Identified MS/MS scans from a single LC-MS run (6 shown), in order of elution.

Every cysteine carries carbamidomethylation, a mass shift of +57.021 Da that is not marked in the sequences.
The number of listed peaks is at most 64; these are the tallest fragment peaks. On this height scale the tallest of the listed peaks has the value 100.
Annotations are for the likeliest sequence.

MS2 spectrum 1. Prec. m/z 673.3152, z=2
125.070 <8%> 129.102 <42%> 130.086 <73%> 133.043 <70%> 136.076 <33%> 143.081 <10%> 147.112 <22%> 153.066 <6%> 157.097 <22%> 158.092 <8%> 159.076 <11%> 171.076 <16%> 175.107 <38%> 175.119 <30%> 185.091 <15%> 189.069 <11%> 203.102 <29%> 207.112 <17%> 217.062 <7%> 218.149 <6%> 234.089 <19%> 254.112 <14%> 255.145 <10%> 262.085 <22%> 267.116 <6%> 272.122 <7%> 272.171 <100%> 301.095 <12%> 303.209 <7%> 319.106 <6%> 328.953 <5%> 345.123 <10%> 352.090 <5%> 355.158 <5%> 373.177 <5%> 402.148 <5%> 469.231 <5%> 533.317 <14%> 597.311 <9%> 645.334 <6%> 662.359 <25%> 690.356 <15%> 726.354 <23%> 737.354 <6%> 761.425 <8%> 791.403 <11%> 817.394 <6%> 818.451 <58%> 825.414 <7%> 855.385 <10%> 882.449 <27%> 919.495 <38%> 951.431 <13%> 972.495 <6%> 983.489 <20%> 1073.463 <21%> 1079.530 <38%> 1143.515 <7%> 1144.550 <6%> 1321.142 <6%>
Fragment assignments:
| m/z | ion |
|---|---|
| 147.112 | y1 |
| 303.209 | y2 |
| 597.311 | y4 |
| 726.354 | y5 |
| 825.414 | y6 |
| 882.449 | y7 |
| 983.489 | y8 |
| 1143.515 | y9 |
| 203.102 | b2 |
| 129.102 | y1-18 |
| 130.086 | y1-17 |
| 533.317 | y4-64 |
| 662.359 | y5-64 |
| 761.425 | y6-64 |
| 919.495 | y8-64 |
| 185.091 | b2-18 |
| 345.123 | b3-18 |
| 175.107 | a2 |
| 301.095 | CTG-18 internal |
| 319.106 | CTG internal |
| 133.043 | C(cam) immonium |
Top hit: TTCTGVEM[+15.9949]FRK (near certain)
Mods: oxidation on M8
Elemental formula: C55H92N16O19S2
Bond coverage: 8 of 10
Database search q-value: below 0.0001
Protein's organism: Proteus mirabilis
Residues the ladder does not order: M8-F9

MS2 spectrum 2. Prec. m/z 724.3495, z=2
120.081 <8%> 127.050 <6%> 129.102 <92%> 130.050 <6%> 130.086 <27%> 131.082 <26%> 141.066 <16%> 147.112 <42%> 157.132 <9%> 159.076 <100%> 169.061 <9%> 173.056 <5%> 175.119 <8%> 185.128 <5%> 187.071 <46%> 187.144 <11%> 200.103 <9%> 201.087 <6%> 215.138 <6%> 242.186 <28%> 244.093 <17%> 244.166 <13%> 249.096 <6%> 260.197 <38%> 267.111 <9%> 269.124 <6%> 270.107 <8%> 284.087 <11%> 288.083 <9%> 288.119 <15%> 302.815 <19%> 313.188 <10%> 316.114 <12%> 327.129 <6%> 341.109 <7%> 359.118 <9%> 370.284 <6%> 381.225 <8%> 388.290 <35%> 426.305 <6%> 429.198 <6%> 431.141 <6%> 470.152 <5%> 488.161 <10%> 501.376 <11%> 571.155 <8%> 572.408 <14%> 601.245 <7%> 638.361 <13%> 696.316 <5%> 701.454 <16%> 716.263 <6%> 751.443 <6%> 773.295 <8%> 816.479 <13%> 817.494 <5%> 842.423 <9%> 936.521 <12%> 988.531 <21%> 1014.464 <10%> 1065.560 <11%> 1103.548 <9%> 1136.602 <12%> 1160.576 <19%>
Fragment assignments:
| m/z | ion |
|---|---|
| 147.112 | y1 |
| 260.197 | y2 |
| 388.290 | y3 |
| 501.376 | y4 |
| 572.408 | y5 |
| 701.454 | y6 |
| 816.479 | y7 |
| 988.531 | y9 |
| 1103.548 | y10 |
| 1160.576 | y11 |
| 159.076 | b2 |
| 288.119 | b3 |
| 129.102 | y1-18 |
| 130.086 | y1-17 |
| 242.186 | y2-18 |
| 370.284 | y3-18 |
| 141.066 | b2-18 |
| 270.107 | b3-18 |
| 327.129 | b4-18 |
| 131.082 | a2 |
| 157.132 | AL-28 internal |
| 169.061 | GE-18 internal |
| 173.056 | GD internal |
| 185.128 | AL internal |
| 187.071 | GE internal |
| 201.087 | EA internal |
| 244.093 | GEG internal |
| 288.083 | DGD internal |
| 316.114 | DEA internal |
| 359.118 | GEGD internal |
| 426.305 | ALKI internal |
| 429.198 | DEAL internal |
| 431.141 | DDEA internal |
Top hit: TGEGDGDDEALKIK (near certain)
Mods: none
Elemental formula: C59H98N16O26
Bond coverage: 11 of 13
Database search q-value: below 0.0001
Protein's organism: Proteus mirabilis
Residues the ladder does not order: T1-G2, G6-D7

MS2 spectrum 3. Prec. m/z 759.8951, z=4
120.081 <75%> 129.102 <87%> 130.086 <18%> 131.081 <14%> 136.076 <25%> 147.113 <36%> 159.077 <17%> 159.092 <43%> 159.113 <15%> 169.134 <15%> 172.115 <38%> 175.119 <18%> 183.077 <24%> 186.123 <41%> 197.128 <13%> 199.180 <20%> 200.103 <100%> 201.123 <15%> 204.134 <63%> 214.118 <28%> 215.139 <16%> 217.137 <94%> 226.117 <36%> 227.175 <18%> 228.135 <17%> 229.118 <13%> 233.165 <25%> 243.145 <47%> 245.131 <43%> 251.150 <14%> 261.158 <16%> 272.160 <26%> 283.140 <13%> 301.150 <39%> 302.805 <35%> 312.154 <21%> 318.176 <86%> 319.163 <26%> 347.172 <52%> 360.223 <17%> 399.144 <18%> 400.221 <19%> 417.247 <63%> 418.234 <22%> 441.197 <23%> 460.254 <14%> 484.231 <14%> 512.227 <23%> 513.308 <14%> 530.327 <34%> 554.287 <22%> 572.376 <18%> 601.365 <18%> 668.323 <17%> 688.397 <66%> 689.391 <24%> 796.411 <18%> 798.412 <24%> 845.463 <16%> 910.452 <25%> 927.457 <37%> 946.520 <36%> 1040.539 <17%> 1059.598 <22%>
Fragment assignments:
| m/z | ion |
|---|---|
| 147.113 | y1 |
| 204.134 | y2 |
| 318.176 | y3 |
| 417.247 | y4 |
| 530.327 | y5 |
| 601.365 | y6 |
| 688.397 | y7 |
| 245.131 | b2 |
| 798.412 | b7 |
| 927.457 | b8 |
| 1040.539 | b9 |
| 129.102 | y1-18 |
| 130.086 | y1-17 |
| 186.123 | y2-18 |
| 301.150 | y3-17 |
| 400.221 | y4-17 |
| 217.137 | a2 |
| 272.160 | SAI internal |
| 312.154 | PVD internal |
| 399.144 | TCH internal |
| 441.197 | PVDE internal |
| 512.227 | ITCH internal |
| 668.323 | PVDELN internal |
Top hit: MLNKPVDELNVITCHLGNGGSVSAIVNGK (very likely)
Mods: only the fixed ones
Elemental formula: C129H218N38O42S2
Bond coverage: 11 of 28
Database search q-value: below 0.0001
Protein's organism: Proteus mirabilis
Residues the ladder does not order: M1-L2, N3-D7, N10-V22
Probable co-eluting peptide: AQFILTSADLVNVK/2 at m/z 759.93, with b2 200.103, b3 347.172, y3 360.223, b4 460.254, y5 572.376, y9 946.520, y10 1059.598

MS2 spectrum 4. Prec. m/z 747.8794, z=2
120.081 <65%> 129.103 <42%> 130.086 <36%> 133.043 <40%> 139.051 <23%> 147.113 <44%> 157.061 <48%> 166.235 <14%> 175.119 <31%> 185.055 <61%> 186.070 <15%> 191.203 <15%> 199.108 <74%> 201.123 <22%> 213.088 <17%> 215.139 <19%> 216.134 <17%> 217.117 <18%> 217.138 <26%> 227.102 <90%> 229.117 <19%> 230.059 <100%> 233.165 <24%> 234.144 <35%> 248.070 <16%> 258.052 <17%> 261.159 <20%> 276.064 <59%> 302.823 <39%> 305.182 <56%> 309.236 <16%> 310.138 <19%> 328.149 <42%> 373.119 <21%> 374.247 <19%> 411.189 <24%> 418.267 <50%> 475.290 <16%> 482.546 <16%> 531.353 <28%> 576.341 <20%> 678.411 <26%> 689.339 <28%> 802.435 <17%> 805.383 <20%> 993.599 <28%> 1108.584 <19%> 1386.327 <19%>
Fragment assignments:
| m/z | ion |
|---|---|
| 147.113 | y1 |
| 234.144 | y2 |
| 305.182 | y3 |
| 418.267 | y4 |
| 531.353 | y5 |
| 678.411 | y6 |
| 993.599 | y9 |
| 276.064 | b2 |
| 373.119 | b3 |
| 129.103 | y1-18 |
| 130.086 | y1-17 |
| 216.134 | y2-18 |
| 217.117 | y2-17 |
| 258.052 | b2-18 |
| 133.043 | a1 |
| 248.070 | a2 |
| 310.138 | PET-18 internal |
| 328.149 | PET internal |
| 374.247 | LFL internal |
| 475.290 | TLFL internal |
| 120.081 | F immonium |
Top hit: CDPETTLFLIASK (near certain)
Mods: only the fixed ones
Elemental formula: C66H107N15O22S
Bond coverage: 9 of 12
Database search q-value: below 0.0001
Protein's organism: Proteus mirabilis
Residues the ladder does not order: C1-D2, T5-L7

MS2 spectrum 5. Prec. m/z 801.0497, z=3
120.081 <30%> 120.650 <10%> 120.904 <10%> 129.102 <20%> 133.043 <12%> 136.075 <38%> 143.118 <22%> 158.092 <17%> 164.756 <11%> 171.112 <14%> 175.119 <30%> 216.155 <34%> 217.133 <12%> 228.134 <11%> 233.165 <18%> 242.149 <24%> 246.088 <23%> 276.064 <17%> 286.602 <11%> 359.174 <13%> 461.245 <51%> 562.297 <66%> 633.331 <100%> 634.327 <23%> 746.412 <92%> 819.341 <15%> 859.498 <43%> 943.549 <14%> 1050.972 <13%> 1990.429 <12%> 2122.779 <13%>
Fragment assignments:
| m/z | ion |
|---|---|
| 175.119 | y1 |
| 461.245 | y5 |
| 562.297 | y6 |
| 633.331 | y7 |
| 746.412 | y8 |
| 859.498 | y9 |
| 819.341 | b7 |
| 158.092 | y1-17 |
| 233.165 | a2 |
| 276.064 | CD internal |
| 120.081 | F immonium |
| 133.043 | C(cam) immonium |
| 136.075 | Y immonium |
Top hit: LFGDEQEYTCDALIIATGASAR (very likely)
Mods: only the fixed ones
Elemental formula: C103H161N27O37S
Bond coverage: 7 of 21
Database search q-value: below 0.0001
Protein's organism: Proteus mirabilis
Residues the ladder does not order: L1-E7, Y8-L13, G18-A21

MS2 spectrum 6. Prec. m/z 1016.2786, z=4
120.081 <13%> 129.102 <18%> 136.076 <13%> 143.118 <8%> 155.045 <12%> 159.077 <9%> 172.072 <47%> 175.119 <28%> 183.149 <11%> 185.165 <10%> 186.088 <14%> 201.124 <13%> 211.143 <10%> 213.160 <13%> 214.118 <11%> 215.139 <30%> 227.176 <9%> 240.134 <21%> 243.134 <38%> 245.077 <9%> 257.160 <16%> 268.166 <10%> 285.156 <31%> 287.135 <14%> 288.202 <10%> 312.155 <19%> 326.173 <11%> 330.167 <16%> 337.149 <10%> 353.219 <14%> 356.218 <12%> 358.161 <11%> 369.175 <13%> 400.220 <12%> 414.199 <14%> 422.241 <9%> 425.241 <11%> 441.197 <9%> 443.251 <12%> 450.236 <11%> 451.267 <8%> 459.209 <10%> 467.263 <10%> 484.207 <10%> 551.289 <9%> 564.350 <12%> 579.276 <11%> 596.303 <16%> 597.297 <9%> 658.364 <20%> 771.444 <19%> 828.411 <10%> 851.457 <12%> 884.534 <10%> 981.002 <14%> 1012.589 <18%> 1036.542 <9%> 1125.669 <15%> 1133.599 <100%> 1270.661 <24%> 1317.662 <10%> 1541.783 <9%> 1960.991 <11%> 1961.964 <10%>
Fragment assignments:
| m/z | ion |
|---|---|
| 175.119 | y1 |
| 288.202 | y2 |
| 451.267 | y3 |
| 564.350 | y4 |
| 851.457 | y7 |
| 1036.542 | y9 |
| 1133.599 | y10 |
| 1270.661 | y11 |
| 1960.991 | y18 |
| 981.002 | y18^2 |
| 172.072 | b2 |
| 285.156 | b3 |
| 414.199 | b4 |
| 155.045 | b2-17 |
| 484.207 | b5-17 |
| 596.303 | b6-18 |
| 257.160 | a3 |
| 159.077 | TG internal |
| 186.088 | GQ internal |
| 201.124 | SI internal |
| 215.139 | LT internal |
| 227.176 | IL internal |
| 243.134 | IE internal |
| 245.077 | DE internal |
| 287.135 | TGQ internal |
| 312.155 | IES-18 internal |
| 330.167 | IES internal |
| 356.218 | ILE internal |
| 358.161 | LDE internal |
| 400.220 | LTGQ internal |
| 443.251 | IESI internal |
| 459.209 | DEIT internal |
| 120.081 | F immonium |
| 136.076 | Y immonium |
Top hit: GNIESILELTGQLDEITFKPANHSALHPGQSAEIYLR (very likely)
Mods: none
Elemental formula: C180H285N49O58
Bond coverage: 12 of 36
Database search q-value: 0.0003
Protein's organism: Proteus mirabilis
Residues the ladder does not order: G1-N2, S5-K19, P20-L26, G29-Q30, S31-E33

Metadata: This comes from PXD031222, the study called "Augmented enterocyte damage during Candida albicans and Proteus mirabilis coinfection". Organisms in this study: Candida albicans and Proteus mirabilis HI4320. The sample: strain: HI4320; medium: KBM cell culture medium; treatment: none (unconditioned medium); time: 5 h. The protease here was trypsin. These spectra were measured on Q Exactive HF.